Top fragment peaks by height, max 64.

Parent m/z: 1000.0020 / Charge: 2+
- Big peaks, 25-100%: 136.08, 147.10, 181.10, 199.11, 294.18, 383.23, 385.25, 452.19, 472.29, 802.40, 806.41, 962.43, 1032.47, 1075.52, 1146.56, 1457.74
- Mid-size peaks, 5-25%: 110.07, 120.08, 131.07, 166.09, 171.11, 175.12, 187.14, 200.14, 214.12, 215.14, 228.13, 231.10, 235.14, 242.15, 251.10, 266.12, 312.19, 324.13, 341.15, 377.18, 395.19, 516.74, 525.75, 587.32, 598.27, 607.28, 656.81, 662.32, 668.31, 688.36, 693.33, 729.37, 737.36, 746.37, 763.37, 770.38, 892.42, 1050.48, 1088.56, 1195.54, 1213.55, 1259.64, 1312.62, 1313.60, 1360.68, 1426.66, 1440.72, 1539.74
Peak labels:
166.09 → y1 +F
395.19 → y3 +QT
228.13 → b3 +VGA
693.33 → b7
806.41 → b8 +L
746.37 → b14++
377.18 → y3-H2O
737.36 → b14-H2O++
200.14 → a3
110.07 → immonium H
120.08 → immonium F
Hits:
- VGADNHVLPLDC[+57.0215]VTLQTF | 80%
- another sequence or form | 20%

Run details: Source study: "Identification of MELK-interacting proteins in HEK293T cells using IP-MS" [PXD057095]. Organism: Homo sapiens. Sample conditions: strain: HEK293T; material: cell lysate; extract: anti-FLAG immunoprecipitate, 3×FLAG peptide eluate; time: 48 h after transfection. The proteins underwent trypsin digestion. Data were collected with HCD fragmentation on Q Exactive HF.